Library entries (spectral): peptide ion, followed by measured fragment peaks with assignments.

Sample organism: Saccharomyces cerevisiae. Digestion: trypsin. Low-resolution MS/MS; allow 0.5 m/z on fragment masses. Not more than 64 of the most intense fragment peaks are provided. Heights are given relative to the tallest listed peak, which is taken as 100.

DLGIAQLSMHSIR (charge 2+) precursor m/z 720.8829
201.17 <10> (a2)
229.16 <17> (b2)
286.18 <49> (b3)
287.19 <12>
288.25 <21> (y2)
312.20 <8>
313.20 <7>
313.23 <7>
315.17 <7>
352.20 <6>
368.25 <7>
371.27 <28> (a4)
372.27 <9>
375.28 <12> (y3)
383.24 <11>
399.27 <14> (b4)
400.27 <14>
422.27 <9> (y7 2+)
422.77 <7>
443.31 <6>
452.29 <8> (b5-H2O)
455.34 <8>
470.30 <8> (b5)
487.30 <10>
504.80 <8>
511.30 <7>
512.33 <34> (y4)
521.82 <46> (y9 2+)
522.82 <7>
570.36 <9> (a6)
578.86 <27>
579.36 <8>
589.35 <8>
598.36 <15> (b6)
598.41 <9>
606.39 <9>
606.86 <29> (y11 2+)
607.37 <21>
607.87 <12>
626.33 <7> (y5-NH3)
644.37 <9>
644.41 <8>
667.38 <6>
676.41 <6>
684.45 <10>
697.42 <6>
712.41 <11>
712.91 <8>
713.39 <8>
715.37 <7>
730.40 <100> (y6)
731.41 <18> (y6 iso1)
798.48 <18> (b8)
825.48 <6> (y7-H2O)
843.48 <38> (y7)
844.49 <15> (y7 iso1)
851.44 <6>
954.52 <8> (y8-NH3)
971.54 <63> (y8)
972.55 <24> (y8 iso1)
973.56 <6>
1025.55 <15> (y9-NH3)
1042.59 <36> (y9)
1044.60 <7>
Posterior probability: 99%

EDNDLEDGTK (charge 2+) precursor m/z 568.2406
227.11 <8> (b2-H2O)
238.13 <5>
248.20 <8> (y2)
263.15 <6>
305.22 <6> (y3)
324.13 <6>
328.12 <6>
341.15 <9> (b3-H2O)
384.20 <5>
392.17 <5>
393.14 <5>
402.22 <5>
402.24 <7> (y4-H2O)
403.18 <6>
413.20 <5>
420.25 <52> (y4)
420.72 <5>
421.14 <6>
421.26 <11>
439.15 <17>
440.15 <6>
456.17 <32> (b4-H2O)
457.16 <5>
457.17 <7>
474.19 <9> (b4)
488.21 <14>
506.23 <13>
507.23 <17>
513.28 <6>
524.24 <18>
524.25 <6>
531.28 <39>
532.28 <25>
532.75 <14>
532.76 <5>
541.26 <18>
542.24 <6>
547.24 <6>
549.24 <6>
549.29 <100> (y5)
550.30 <29> (y5 iso1)
550.76 <31>
552.22 <6>
552.24 <9>
559.22 <5>
559.28 <12>
559.30 <5>
560.25 <5>
560.27 <5>
570.25 <13> (b5-NH3)
614.28 <7>
628.31 <6>
644.35 <11> (y6-H2O)
662.37 <51> (y6)
663.38 <22> (y6 iso1)
759.39 <8> (y7-H2O)
777.39 <24> (y7)
778.40 <6> (y7 iso1)
840.37 <6>
891.44 <15> (y8)
892.45 <8> (y8 iso1)
902.42 <8>
990.41 <5>
1006.46 <6> (y9)
Posterior probability: 99%

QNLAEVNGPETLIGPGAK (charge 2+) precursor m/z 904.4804
202.13 <9>
204.18 <9>
266.23 <8>
277.20 <9>
338.22 <9> (b3-H2O)
339.21 <42> (b3-NH3)
356.23 <36> (b3)
360.24 <10>
365.22 <8>
372.26 <14> (y4)
377.20 <11>
390.28 <11>
398.24 <11>
411.25 <15> (y5-H2O)
421.27 <9>
427.27 <19> (b4)
429.28 <98> (y5)
430.29 <45>
482.27 <19>
485.27 <8>
512.30 <9>
538.30 <9> (b5-H2O)
539.28 <9>
539.29 <13> (b5-NH3)
540.29 <11>
542.37 <29> (y6)
556.31 <70> (b5)
557.31 <17> (b5 iso1)
577.29 <9>
585.34 <8>
627.38 <14> (a6)
638.35 <12> (b6-NH3)
639.35 <9>
647.27 <9>
655.38 <64> (b6 or y7)
655.45 <10>
656.39 <10>
670.32 <11>
712.36 <42>
712.86 <21>
725.38 <11>
768.90 <36>
769.42 <39> (b7)
784.98 <10>
810.39 <12>
818.91 <11>
839.58 <9>
880.74 <9>
887.00 <9>
888.50 <9>
889.40 <11>
895.51 <18>
896.01 <100>
896.48 <9>
896.52 <56>
897.01 <25>
906.52 <30> (b9-NH3)
906.98 <46>
907.47 <10>
982.59 <22> (y10)
983.58 <9> (y10 iso1)
1153.66 <42> (y12)
1154.66 <17> (y12 iso1)
1155.65 <10>
Posterior probability: 99%